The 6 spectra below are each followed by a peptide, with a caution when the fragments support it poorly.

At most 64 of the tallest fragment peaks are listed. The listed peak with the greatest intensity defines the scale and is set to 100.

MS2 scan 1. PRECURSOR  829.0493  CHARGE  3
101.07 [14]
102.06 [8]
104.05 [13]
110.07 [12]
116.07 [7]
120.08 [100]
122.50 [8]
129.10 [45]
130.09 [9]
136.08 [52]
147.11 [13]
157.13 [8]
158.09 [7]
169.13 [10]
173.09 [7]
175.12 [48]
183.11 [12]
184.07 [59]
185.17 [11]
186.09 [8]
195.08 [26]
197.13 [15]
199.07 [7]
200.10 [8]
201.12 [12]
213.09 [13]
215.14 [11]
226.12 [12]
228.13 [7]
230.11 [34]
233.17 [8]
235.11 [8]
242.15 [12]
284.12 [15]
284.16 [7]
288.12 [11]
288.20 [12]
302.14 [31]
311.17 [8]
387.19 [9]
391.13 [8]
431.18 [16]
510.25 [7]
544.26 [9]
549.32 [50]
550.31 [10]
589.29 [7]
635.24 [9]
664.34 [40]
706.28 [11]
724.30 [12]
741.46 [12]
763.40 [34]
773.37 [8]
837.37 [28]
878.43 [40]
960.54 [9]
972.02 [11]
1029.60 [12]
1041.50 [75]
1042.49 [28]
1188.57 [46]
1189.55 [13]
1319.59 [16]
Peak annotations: 175.12 is y1 +R; 288.20 is y2 +L; 549.32 is y4 +NF; 664.34 is y5 +D; 763.40 is y6 +V; 878.43 is y7 +D; 1041.50 is y8 +Y; 1188.57 is y9 +F; 1319.59 is y10 +M; 724.30 is b7; 837.37 is b8 +I; 158.09 is y1-NH3; 706.28 is b7-H2O; 183.11 is internal VT-H2O; 201.12 is internal VT; 391.13 is internal DM(+15.99)GA; 104.05 is imm M; 120.08 is imm F; 136.08 is imm Y
Leading candidate: VDM(+15.99)GASFIVTQ(+0.98)MFYDVDNFLR
Certainty: low, 55%
Runners-up: VDM(+15.99)GASFIVTQMFYDVDNFLR with an M+1 precursor, very low, 35%

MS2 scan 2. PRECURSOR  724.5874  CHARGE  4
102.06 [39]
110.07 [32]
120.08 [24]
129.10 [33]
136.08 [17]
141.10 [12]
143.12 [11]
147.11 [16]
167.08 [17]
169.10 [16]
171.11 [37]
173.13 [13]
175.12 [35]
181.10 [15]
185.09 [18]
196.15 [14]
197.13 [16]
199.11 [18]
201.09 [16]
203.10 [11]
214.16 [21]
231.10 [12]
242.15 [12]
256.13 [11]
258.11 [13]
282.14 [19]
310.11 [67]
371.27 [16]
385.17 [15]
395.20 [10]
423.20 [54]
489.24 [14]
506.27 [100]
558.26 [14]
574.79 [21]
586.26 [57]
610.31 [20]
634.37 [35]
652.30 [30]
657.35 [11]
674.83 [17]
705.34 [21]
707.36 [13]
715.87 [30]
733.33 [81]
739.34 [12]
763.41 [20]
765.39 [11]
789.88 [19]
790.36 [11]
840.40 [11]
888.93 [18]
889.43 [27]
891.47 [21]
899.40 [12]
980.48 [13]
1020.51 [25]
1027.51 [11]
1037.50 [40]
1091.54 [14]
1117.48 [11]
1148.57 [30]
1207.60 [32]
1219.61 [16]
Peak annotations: 175.12 is y1 +R; 506.27 is y4 +PFS; 634.37 is y5 +K; 763.41 is y6 +E; 891.47 is y7 +Q; 1020.51 is y8 +E; 1148.57 is y10 +GA; 574.79 is y10(2+); 1219.61 is y11 +A; 610.31 is y11(2+); 674.83 is y12(2+) +E; 789.88 is y14(2+) +TE; 840.40 is y15(2+) +T; 888.93 is y16(2+) +P; 310.11 is b3 +DGH; 423.20 is b4 +I; 586.26 is b5 +Y; 733.33 is b6 +F; 489.24 is y4-NH3; 899.40 is b8-H2O; 395.20 is a4; 705.34 is a6; 167.08 is internal PS-H2O; 171.11 is internal PT-CO; 181.10 is internal PT-H2O; 185.09 is internal PS; 199.11 is internal PT; 201.09 is internal AE; 203.10 is internal TT; 231.10 is internal TE; 256.13 is internal PSA; 258.11 is internal EQ; 385.17 is internal PSAE; 102.06 is imm E; 110.07 is imm H; 120.08 is imm F; 136.08 is imm Y; 889.43 is y16(2+) M+1
Leading candidate: DGHIYFPSAEPTTEEAGAEQEKPFSR with an M+2 precursor
Certainty: high, 99%
Runners-up: n/a

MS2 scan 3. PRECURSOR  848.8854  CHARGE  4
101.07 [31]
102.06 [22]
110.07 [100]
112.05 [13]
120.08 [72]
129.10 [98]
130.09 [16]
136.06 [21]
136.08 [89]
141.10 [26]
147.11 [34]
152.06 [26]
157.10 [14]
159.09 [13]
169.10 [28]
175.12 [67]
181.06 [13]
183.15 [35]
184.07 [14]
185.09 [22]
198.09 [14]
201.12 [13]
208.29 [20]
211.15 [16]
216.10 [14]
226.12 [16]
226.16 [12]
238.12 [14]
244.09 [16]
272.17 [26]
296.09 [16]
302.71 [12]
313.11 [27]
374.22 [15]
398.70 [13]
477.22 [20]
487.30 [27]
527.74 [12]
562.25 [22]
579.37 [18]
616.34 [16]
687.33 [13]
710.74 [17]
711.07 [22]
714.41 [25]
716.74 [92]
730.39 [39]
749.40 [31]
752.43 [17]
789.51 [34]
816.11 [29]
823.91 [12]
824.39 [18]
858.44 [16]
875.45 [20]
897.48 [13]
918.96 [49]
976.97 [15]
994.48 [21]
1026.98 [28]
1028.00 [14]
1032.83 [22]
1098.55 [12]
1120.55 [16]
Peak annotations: 175.12 is y1 +R; 374.22 is y3 +QA; 487.30 is y4 +L; 616.34 is y5 +E; 730.39 is y6 +N; 858.44 is y7 +Q; 875.45 is y15(2+); 918.96 is y16(2+) +S; 1026.98 is y18(2+) +TD; 198.09 is b2-H3PO4; 313.11 is b3-H3PO4; 687.33 is b6-H3PO4; 824.39 is b7-H3PO4; 477.22 is b8-H3PO4(2+); 527.74 is b9-H3PO4(2+); 823.91 is parent-H3PO4(4+); 101.07 is imm Q; 102.06 is imm E; 110.07 is imm H; 120.08 is imm F; 136.08 is imm Y
Leading candidate: S(+79.97)QDAFRHETSVTDSPRPSFSGYQNELQAR with an M+2 precursor
Certainty: fairly high, 95%
Runners-up: n/a

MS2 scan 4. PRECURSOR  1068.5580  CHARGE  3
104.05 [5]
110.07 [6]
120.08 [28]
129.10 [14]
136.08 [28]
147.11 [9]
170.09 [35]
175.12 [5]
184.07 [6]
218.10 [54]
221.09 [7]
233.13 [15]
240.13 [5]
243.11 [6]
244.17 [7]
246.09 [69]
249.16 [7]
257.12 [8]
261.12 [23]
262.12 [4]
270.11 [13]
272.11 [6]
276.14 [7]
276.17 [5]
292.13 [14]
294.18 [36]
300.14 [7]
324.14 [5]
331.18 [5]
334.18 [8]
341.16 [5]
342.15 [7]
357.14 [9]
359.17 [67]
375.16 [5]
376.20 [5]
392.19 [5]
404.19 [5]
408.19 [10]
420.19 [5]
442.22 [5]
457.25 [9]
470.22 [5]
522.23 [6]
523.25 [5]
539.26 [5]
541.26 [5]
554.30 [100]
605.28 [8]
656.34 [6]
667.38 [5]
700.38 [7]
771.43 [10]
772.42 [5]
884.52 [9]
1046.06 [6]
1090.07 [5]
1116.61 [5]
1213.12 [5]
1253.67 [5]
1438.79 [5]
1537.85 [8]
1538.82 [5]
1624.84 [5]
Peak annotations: 147.11 is y1 +K; 294.18 is y2 +F; 457.25 is y3 +Y; 554.30 is y4 +P; 667.38 is y5 +I; 1116.61 is y9; 1253.67 is y10 +H; 1046.06 is y19(2+); 246.09 is b2 +NM; 359.17 is b3 +I; 522.23 is b4 +Y; 129.10 is y1-H2O; 276.17 is y2-H2O; 341.16 is b3-H2O; 342.15 is b3-NH3; 218.10 is a2; 331.18 is a3; 221.09 is internal YG; 233.13 is internal PY-CO; 257.12 is internal GAGA; 261.12 is internal PY; 270.11 is internal PGD; 276.14 is internal GAF; 292.13 is internal YGA; 334.18 is internal IYG; 357.14 is internal SPGD; 408.19 is internal MIY; 541.26 is internal PGDSLA; 104.05 is imm M; 110.07 is imm H; 120.08 is imm F; 136.08 is imm Y
Leading candidate: NMIYGAGAFVSPGDSLAIIAHHAQLIPYFK with an M+2 precursor
Certainty: fairly high, 90%
Runners-up: n/a

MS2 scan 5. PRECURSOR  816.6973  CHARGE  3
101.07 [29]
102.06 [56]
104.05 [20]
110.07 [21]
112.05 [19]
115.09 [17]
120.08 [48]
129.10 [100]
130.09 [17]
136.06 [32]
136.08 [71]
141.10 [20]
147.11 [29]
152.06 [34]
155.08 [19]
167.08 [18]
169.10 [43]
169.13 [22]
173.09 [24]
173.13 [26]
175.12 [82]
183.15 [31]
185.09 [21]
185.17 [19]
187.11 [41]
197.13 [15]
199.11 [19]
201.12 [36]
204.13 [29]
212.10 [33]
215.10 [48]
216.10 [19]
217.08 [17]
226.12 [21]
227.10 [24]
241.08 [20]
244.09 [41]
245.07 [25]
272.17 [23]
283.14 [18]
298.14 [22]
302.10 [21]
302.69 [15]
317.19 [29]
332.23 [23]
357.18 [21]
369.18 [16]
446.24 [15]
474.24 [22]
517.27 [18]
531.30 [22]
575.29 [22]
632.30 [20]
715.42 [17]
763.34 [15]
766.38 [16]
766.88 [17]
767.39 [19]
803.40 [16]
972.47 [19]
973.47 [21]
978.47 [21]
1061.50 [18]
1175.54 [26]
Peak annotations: 147.11 is y1 +K; 204.13 is y2 +G; 332.23 is y3 +K; 766.38 is y7; 978.47 is y9 +PD; 215.10 is b2 +VD; 129.10 is y1-H2O; 130.09 is y1-NH3; 1061.50 is y10-H3PO4; 187.11 is a2; 101.07 is imm Q; 102.06 is imm E; 104.05 is imm M; 136.08 is imm Y
Leading candidate: VDEGYISQGPNKT(+79.97)PDTSMDKGK with an M+1 precursor
Certainty: fairly high, 85%
Runners-up: n/a

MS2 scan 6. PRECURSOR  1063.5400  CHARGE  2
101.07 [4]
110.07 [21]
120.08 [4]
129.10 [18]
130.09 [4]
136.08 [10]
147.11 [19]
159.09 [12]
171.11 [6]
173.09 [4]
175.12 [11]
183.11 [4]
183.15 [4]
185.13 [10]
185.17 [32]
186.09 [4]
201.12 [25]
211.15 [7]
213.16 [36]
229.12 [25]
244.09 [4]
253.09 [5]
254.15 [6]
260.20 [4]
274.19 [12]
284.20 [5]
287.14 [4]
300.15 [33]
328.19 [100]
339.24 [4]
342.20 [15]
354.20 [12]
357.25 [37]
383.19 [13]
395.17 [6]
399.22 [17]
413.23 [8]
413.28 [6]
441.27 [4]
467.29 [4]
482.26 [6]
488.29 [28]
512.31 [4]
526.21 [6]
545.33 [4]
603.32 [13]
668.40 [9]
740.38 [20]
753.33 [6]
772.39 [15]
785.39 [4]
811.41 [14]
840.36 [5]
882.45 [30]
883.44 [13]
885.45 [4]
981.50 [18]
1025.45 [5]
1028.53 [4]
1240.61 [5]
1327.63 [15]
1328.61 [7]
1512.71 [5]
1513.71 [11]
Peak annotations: 147.11 is y1 +K; 260.20 is y2 +I; 357.25 is y3 +P; 488.29 is y4 +M; 603.32 is y5 +D; 740.38 is y6 +H; 811.41 is y7 +A; 882.45 is y8 +A; 1240.61 is y11 +MQV; 1513.71 is y14 +GQ(+0.98)S; 213.16 is b2 +VL; 328.19 is b3 +D; 441.27 is b4 +L; 512.31 is b5 +A; 129.10 is y1-H2O; 130.09 is y1-NH3; 339.24 is y3-H2O; 185.17 is a2; 171.11 is internal VA; 173.09 is internal AT; 183.15 is internal PI-CO; 185.13 is internal LA; 201.12 is internal LD-CO; 211.15 is internal PI; 229.12 is internal LD; 253.09 is internal HD; 300.15 is internal DLA; 342.20 is internal LDL; 395.17 is internal AAHD; 101.07 is imm Q; 110.07 is imm H
Leading candidate: VLDLATGQ(+0.98)SMQVAAHDMPIK
Certainty: medium, 65%
Runners-up: VLDLATGQSMQVAAHDMPIK with an M+1 precursor, very low, 25%

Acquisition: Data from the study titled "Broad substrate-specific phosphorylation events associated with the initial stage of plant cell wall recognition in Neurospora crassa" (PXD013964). The sample under study is from Neurospora crassa. The sample was digested using trypsin. Instrument = Q Exactive.